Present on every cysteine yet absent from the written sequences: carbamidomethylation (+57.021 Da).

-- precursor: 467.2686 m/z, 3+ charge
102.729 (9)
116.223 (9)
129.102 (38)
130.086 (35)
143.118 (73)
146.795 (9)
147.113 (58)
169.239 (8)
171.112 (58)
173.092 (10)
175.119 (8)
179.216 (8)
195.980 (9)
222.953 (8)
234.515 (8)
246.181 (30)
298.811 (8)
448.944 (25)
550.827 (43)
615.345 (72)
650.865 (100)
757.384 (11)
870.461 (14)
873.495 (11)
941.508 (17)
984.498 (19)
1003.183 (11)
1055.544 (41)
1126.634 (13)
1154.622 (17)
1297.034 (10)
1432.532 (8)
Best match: VAEARPTTTLNVK [near certain]
Modifications: none
Formula: C60H106N18O20
Bond coverage: 6 of 12
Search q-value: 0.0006
Protein match: Dirigent protein 1 (DIR1, Q9FIG6)
Position in protein: 60-72
Residues the ladder does not order: A4-R5, P6-N11
Fragment matches: 129.10 -> y1-H2O | 130.09 -> y1-NH3 | 143.12 -> a2 | 147.11 -> y1 | 171.11 -> b2 | 246.18 -> y2 | 550.83 -> y10++ | 615.35 -> y11++ | 650.87 -> y12++ | 873.50 -> y8 | 1154.62 -> b11

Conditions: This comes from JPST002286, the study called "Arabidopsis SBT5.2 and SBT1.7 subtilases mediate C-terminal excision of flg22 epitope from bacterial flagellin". Recorded for this sample: organism: Arabidopsis thaliana; strain: Columbia; material: native 2D gel piece of submerged culture medium; genotype: wild type; medium: B5 liquid medium with 1% sucrose; extract: in-gel Lys-C/trypsin digest. enzyme=trypsin. How were the spectra acquired? On Q Exactive, using HCD.